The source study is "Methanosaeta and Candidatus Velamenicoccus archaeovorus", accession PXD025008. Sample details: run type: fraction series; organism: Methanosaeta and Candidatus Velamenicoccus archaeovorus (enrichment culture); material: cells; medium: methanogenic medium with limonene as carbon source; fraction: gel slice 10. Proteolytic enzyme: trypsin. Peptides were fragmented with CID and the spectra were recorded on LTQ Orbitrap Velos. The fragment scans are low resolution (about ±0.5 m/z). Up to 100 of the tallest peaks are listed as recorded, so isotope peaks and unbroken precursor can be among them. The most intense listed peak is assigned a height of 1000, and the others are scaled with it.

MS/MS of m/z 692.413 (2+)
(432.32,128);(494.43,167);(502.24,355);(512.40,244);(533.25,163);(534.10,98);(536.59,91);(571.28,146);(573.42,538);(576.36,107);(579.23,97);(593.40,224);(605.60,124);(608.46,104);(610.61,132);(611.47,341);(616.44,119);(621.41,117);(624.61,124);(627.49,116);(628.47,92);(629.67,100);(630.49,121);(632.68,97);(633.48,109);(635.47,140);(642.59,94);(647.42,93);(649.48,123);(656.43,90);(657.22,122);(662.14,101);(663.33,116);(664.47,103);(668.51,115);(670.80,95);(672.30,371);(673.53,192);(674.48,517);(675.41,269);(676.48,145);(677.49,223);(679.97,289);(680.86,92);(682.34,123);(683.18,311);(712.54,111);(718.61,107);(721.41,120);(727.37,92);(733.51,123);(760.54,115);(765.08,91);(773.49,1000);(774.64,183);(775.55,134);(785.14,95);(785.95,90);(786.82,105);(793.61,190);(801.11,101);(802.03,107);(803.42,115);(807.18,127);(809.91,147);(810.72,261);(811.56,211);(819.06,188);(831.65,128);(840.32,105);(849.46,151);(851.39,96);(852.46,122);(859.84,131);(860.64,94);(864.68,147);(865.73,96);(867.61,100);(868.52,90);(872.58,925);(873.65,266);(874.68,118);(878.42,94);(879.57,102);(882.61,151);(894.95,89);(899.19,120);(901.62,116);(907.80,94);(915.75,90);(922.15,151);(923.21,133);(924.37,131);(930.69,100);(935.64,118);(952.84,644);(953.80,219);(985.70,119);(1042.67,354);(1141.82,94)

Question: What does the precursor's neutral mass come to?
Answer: 1382.811 Da, found by subtracting 1.00728 from the m/z and multiplying the difference by 2.

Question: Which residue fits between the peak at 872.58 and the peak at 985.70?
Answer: Between the peaks lies a gap of 113.12, matching leucine or isoleucine (L/I), for which the residue mass is 113.08.

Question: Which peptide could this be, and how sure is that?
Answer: ELVGLVTVADIVR
Confidence in the match: very high, 99%
Lower-ranked matches: n/a

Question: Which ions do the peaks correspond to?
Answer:
y4: 502.24
y5: 573.42
y6: 672.30
y7: 773.49
y8: 872.58
y9: 985.70
y10: 1042.67
y11: 1141.82
b5: 512.40
b6: 611.47
b7: 712.54
b9: 882.61
b5-H2O: 494.43
b6-H2O: 593.40
parent-H2O++: 683.18
y7 M+1: 774.64
y8 M+1: 873.65